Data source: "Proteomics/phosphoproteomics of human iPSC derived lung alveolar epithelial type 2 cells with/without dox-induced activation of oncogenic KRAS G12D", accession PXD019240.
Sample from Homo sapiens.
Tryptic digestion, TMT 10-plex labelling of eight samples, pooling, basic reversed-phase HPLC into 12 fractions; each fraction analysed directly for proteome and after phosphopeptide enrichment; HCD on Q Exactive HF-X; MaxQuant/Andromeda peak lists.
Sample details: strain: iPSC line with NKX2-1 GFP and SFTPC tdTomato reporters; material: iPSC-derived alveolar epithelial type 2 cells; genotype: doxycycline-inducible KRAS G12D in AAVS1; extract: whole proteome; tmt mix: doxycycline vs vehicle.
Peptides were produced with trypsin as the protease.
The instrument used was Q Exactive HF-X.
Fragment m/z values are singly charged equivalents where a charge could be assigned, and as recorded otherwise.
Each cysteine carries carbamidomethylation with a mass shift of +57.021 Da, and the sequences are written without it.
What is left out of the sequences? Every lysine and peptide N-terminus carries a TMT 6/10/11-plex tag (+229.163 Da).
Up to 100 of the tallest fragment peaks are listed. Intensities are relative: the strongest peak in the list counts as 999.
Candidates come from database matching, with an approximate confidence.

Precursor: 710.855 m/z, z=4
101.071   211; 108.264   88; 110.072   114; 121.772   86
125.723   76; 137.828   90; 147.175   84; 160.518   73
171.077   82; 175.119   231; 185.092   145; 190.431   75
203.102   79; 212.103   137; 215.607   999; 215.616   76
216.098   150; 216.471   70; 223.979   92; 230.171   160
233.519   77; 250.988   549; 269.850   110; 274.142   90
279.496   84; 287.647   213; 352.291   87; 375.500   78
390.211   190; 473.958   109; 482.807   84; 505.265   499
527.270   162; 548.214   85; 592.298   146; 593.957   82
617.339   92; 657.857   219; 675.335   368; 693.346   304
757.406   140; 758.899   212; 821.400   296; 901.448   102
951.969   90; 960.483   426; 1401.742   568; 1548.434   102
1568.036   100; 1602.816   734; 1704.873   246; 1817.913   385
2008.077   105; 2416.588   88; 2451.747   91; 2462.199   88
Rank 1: M[Oxidation]QSTQTTNTSNSTNKSQHGSAR
How sure: confident
Theoretical neutral mass: 2839.3884 Da
Intensity explained: 49%
Bonds covered: 11 of 21
Stretches of unproven order: M1-Q2, N8-T9, S10-N11, T13-Q17, G19-A21
Assignments:
101.071,imm(Q)
110.072,imm(H)
175.119,y1
185.092,int. TT-H2O
203.102,int. TT
216.098,int. QS
230.171,intact tag
390.211,y4
505.265,b2
527.270,y5
592.298,b3
657.857,y10²⁺
675.335,b4-H2O
693.346,b4
757.406,b5-CH4SO
821.400,b5
1401.742,y11
1602.816,y13
1817.913,y15